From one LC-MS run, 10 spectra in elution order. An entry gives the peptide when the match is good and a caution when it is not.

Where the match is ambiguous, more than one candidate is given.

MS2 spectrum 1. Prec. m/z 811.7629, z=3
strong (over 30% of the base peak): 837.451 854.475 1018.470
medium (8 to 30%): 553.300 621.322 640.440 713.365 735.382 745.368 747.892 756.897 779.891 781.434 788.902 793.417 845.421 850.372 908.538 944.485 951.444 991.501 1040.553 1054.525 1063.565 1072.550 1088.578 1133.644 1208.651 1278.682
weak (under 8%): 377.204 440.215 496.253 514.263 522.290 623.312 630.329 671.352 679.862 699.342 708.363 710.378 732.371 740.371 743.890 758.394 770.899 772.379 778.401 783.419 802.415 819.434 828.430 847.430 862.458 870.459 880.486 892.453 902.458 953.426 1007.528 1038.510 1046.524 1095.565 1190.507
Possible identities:
1) QLLLDRDPHGNVQVAM(ox)IHTEK as its M+3 isotope (almost certain, 99%)
PTMs: oxidation on M16
Chemical formula: C104H172N32O33S
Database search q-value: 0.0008
Protein: Pyrophosphate--fructose 6-phosphate 1-phosphotransferase (BN1205_067980, B9Q857)
Assignments: 854.475 b7+; 837.451 b7-NH3+; 1278.682 y12-CH4SO+; 788.902 y14++; 1072.550 y9+; 845.421 y7+; 1054.525 y9-H2O+; 621.322 b11-H2O++; 1088.578 b9+; 756.897 y14-CH4SO++; 735.382 b13-NH3++; 779.891 y14-H2O++; 793.417 b14++; 944.485 y8+; 1038.510 y18++; 880.486 y8-CH4SO+; 514.263 y4+; 630.329 b11++; 902.458 b16++; 740.371 y13++; 743.890 b13++; 671.352 b12-NH3++; 377.204 y3+; 496.253 y4-H2O+; 679.862 b12++; 710.378 y6-CH4SO+

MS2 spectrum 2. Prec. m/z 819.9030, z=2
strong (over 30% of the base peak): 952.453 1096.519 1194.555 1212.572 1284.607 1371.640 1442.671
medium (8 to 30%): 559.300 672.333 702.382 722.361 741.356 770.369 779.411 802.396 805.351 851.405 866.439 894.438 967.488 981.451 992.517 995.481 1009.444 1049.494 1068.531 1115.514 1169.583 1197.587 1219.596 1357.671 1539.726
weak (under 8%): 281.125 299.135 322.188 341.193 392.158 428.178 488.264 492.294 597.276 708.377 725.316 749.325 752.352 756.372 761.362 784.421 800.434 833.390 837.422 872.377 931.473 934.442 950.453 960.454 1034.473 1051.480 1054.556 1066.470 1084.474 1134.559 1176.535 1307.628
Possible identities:
1) VPASS(fo)TTTSASEGIFR (more likely than not, 80%)
Assignments: 1442.671 y14+; 1371.640 y13+; 1284.607 y12+; 866.439 y8+; 967.488 y9+; 1169.583 y11+; 1068.531 y10+; 1539.726 y15+; 770.369 y15++; 779.411 y7+; 950.453 y9-NH3+; 708.377 y6+; 492.294 y4+; 761.362 y15-H2O++; 322.188 y2+

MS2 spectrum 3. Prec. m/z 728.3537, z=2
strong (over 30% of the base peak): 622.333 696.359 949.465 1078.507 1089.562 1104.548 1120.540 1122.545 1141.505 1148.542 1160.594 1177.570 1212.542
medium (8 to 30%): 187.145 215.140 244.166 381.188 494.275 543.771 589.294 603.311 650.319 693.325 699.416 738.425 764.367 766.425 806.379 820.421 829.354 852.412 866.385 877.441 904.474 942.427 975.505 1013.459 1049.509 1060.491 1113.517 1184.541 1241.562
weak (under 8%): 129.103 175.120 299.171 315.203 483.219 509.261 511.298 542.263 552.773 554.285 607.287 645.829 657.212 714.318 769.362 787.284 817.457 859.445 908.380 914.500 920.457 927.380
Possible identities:
1) TLVEALDTM(ox)EAPK plus a sodium ion in place of a proton (+21.982 Da), site not determined (highly likely, 90%)
Protein: Elongation factor 1-alpha (BN1205_013060, A0A0F7US18)
Assignments: 1078.507 y10-CH4SO+; 1177.570 y11-CH4SO+; 1141.505 b10+; 696.359 p-CH4SO++; 949.465 y9-CH4SO+; 1148.542 b11-CH4SO+; 1212.542 b11+; 244.166 y2+; 1241.562 y11+; 187.145 a2+; 1013.459 y9+; 942.427 y8+; 215.140 b2+; 1113.517 a10+; 714.318 y6+; 315.203 y3+; 129.103 y1-H2O+

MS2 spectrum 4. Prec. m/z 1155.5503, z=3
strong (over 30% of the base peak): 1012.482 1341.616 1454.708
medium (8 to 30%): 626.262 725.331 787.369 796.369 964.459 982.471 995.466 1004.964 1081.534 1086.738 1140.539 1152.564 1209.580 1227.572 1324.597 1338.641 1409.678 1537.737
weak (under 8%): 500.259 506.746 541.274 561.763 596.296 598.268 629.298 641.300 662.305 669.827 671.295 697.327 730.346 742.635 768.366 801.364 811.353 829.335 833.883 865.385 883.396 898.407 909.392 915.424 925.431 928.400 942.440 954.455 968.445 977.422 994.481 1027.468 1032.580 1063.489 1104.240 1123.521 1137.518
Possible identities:
1) IMEDHVASVVAGEAQEENVINSQPQGTETSHR as its M+2 isotope (highly likely, 95%)
PTMs: none
Chemical formula: C142H228N44O55S
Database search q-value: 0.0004
Protein: Dense granule protein GRA14 (BN1205_091840, B6KF82)
Assignments: 1012.482 y9+; 1341.616 y12+; 1454.708 y13+; 1081.534 b10+; 1227.572 y11+; 1338.641 b13+; 964.459 b9-H2O+; 1140.539 y10+; 1152.564 b11+; 787.369 y7+; 725.331 b6+; 1537.737 b15+; 1409.678 b14+; 982.471 b9+; 1324.597 y12-NH3+; 1004.964 b19++; 796.369 b7+; 1209.580 b12+; 626.262 b5+; 995.466 y9-NH3+; 506.746 y9++; 883.396 b8+; 915.424 y8+; 865.385 b8-H2O+; 954.455 y17-H2O++; 994.481 y9-H2O+; 1027.468 y18++; 1123.521 y10-NH3+; 833.883 b16++; 598.268 a5+; 898.407 b17++; 561.763 y10-H2O++; 500.259 y4+; 629.298 y5+; 730.346 y6+; 669.827 b13++; 541.274 b10++; 662.305 y12-H2O++; 596.296 b12-H2O++

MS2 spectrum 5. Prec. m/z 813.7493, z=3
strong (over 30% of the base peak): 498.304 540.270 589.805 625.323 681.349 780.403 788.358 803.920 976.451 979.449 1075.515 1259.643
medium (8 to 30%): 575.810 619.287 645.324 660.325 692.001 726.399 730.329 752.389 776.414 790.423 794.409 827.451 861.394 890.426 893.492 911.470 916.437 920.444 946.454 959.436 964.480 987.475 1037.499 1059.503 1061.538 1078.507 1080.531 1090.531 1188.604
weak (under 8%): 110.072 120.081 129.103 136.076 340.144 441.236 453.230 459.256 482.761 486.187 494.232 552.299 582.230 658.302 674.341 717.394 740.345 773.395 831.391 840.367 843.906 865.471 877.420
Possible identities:
1) IRIDPMTHDVALVTQQNWDGK as its M+2 isotope (almost certain, 99%)
PTMs: none
Chemical formula: C106H169N31O33S
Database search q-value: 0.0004
Protein: Putative thioredoxin (BN1205_038570, B6KPH1)
Assignments: 540.270 b9++; 625.323 b11++; 589.805 b10++; 1075.515 y9+; 976.451 y8+; 498.304 b4+; 1259.643 y11+; 827.451 b7+; 1188.604 y10+; 726.399 b6+; 619.287 y5+; 482.761 b8++; 129.103 y1-H2O+; 110.072 imm(H)

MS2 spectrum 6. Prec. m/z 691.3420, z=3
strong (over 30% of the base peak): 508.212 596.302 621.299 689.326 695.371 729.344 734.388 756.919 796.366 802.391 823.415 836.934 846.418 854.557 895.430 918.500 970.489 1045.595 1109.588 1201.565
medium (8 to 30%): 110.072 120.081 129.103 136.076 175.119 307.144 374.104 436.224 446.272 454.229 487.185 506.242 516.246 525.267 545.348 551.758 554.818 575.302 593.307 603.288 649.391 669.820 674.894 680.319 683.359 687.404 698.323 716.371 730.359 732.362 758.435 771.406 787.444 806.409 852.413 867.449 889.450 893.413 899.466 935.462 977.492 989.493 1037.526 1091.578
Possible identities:
1) (fo)-LHNDLIHC(cam)AFQVAAYGSK (highly likely, 85%)
PTMs: formylation on the N-terminus and carbamidomethylation on C8
Chemical formula: C92H138N26O27S
Precursor error: +4.6 ppm
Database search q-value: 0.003
Assignments: 1201.565 y11+; 621.299 b5+; 734.388 b6+; 596.302 y6+; 695.371 y7+; 970.489 y9+; 689.326 b11++; 508.212 b4+; 593.307 a5+; 680.319 b11-H2O++; 551.758 b9++; 603.288 b5-H2O+; 806.409 y8-NH3+; 669.820 y12++; 516.246 b8++; 120.081 imm(F); 454.229 y4+; 525.267 y5+; 110.072 imm(H); 716.371 b6-H2O+; 136.076 imm(Y); 436.224 b7++; 129.103 y1-H2O+

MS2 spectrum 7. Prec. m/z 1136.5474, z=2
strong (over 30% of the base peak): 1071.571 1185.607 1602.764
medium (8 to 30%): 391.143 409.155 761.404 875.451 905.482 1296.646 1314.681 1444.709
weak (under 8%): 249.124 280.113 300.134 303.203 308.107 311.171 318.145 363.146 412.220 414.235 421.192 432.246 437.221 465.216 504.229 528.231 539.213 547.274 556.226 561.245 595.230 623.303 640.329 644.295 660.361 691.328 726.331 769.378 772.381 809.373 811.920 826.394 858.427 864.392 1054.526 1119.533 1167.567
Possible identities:
1) FTC(cam)FLGTMQNPVNTLDEGVK as its M+1 isotope (almost certain, 99%)
PTMs: carbamidomethylation on C3
Chemical formula: C99H155N25O32S2
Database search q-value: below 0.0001
Protein: Ubiquitin carboxyl-terminal hydrolase (BN1205_095190, B9PJX3)
Assignments: 1071.571 y10+; 1602.764 y15+; 1185.607 y11+; 1444.709 y13+; 875.451 y8+; 1296.646 y12-NH3+; 761.404 y7+; 391.143 b3-H2O+; 409.155 b3+; 640.329 internal PVNTLD; 660.361 y6+; 547.274 y5+; 809.373 b7-H2O+; 858.427 y16++; 421.192 internal C(cam)FL; 528.231 a4+; 432.246 y4+; 308.107 internal C(cam)F; 726.331 b6+; 556.226 b4+; 280.113 internal C(cam)F-CO; 412.220 internal PVNT; 414.235 y4-H2O+; 303.203 y3+; 249.124 b2+; 311.171 internal NPV

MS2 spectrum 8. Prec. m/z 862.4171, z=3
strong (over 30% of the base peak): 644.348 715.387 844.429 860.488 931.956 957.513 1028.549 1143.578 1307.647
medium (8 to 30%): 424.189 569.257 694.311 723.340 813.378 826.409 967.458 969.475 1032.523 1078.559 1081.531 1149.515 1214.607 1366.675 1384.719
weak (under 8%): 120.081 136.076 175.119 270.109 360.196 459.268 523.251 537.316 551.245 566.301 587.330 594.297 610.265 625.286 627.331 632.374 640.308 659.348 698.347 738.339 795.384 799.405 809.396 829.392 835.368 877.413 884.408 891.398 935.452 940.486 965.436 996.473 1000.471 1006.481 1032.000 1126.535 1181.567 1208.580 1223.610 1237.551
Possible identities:
1) LYM(ox)VAEPFPDGLADAIEAGQVNAR with a sodium ion in place of a proton (+21.982 Da); the site is not settled (highly likely, 90%)
Protein: Elongation factor 2, putative (BN1205_043820, B6KID3)
Assignments: 844.429 y8+; 715.387 y7+; 1143.578 y11+; 931.956 y18++; 957.513 y9+; 644.348 y6+; 1028.549 y10+; 967.458 b8+; 1214.607 y12+; 1081.531 y21++; 723.340 b6+; 1384.719 y14+; 424.189 b3+; 1032.000 y20++; 940.486 y9-NH3+; 996.473 y19++; 459.268 y4+; 587.330 y5+; 120.081 imm(F); 136.076 imm(Y); 566.301 a5+; 594.297 b5+; 175.119 y1+; 360.196 y3+

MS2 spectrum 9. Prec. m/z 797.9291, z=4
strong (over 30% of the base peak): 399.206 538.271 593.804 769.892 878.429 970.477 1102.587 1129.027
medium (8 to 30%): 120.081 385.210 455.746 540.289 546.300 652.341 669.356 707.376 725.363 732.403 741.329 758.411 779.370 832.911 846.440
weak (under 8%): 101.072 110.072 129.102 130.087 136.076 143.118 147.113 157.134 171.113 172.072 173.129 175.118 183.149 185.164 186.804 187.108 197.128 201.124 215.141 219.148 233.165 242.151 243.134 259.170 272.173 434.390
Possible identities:
1) IRDHFQLFELLLSQHQLVFNYATQAR as its M+1 isotope (highly likely, 85%)
PTMs: none
Chemical formula: C147H223N41O39
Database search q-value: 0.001
Protein: Eukaryotic translation initiation factor 3 subunit M (BN1205_006590, B9PQ71)
Assignments: 970.477 y8+; 593.804 b9++; 399.206 b6++; 455.746 b7++; 669.356 b5+; 546.300 y5+; 120.081 imm(F); 136.076 imm(Y); 175.118 y1+; 110.072 imm(H); 101.072 imm(Q)

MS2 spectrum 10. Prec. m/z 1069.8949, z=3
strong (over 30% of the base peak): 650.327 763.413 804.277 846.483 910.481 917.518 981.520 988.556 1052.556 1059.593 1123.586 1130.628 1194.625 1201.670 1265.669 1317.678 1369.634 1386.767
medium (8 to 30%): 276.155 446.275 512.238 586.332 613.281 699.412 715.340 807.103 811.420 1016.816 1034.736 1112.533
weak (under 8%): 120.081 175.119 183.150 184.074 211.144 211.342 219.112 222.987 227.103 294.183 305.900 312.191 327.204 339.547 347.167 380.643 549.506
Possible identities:
1) GDEPLTTGQNVGTVLGFAALAAAAAFLGM(ox)GLTR as its M+1 isotope (highly likely, 90%)
PTMs: oxidation on M29
Chemical formula: C141H228N38O45S
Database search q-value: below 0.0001
Protein: Dense granule protein 7 (GRA7, O00933)
Assignments: 1059.593 y11-CH4SO+; 1130.628 y12-CH4SO+; 1265.669 y13+; 988.556 y10-CH4SO+; 1052.556 y10+; 1194.625 y12+; 917.518 y9-CH4SO+; 1201.670 y13-CH4SO+; 910.481 y8+; 1123.586 y11+; 981.520 y9+; 846.483 y8-CH4SO+; 650.327 y6+; 763.413 y7+; 1112.533 b11+; 586.332 y6-CH4SO+; 699.412 y7-CH4SO+; 613.281 b6+; 512.238 b5+; 446.275 y4+; 120.081 imm(F); 312.191 internal PLT; 327.204 internal AALA; 294.183 internal PLT-H2O; 175.119 y1+; 227.103 internal EP; 211.144 internal PL; 219.112 internal FA; 183.150 internal PL-CO

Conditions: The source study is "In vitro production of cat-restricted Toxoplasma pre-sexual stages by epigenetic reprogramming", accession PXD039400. The study's record names Homo sapiens and Toxoplasma gondii RH. The study tests whether the transcription factors AP2XII-1 and AP2XI-2 repress merozoite genes in Toxoplasma tachyzoites. Human fibroblasts were infected with an RH strain in which both factors carry auxin-inducible degrons. The cells were treated with indole-3-acetic acid for 24, 32 or 48 h or mock-treated, and whole-proteome changes were measured in three biological replicates per condition. The sample: strain: RH AP2XII-1 mAID / AP2XI-2 mAID; material: infected human foreskin fibroblast cells; genotype: AP2XII-1 and AP2XI-2 conditional double knockdown (auxin-inducible degron); treatment: indole-3-acetic acid (AP2 depletion); time: 48 h; medium: DMEM with 10% fetal bovine serum. Enzyme used for proteolysis: trypsin. Spectra from Q Exactive HF.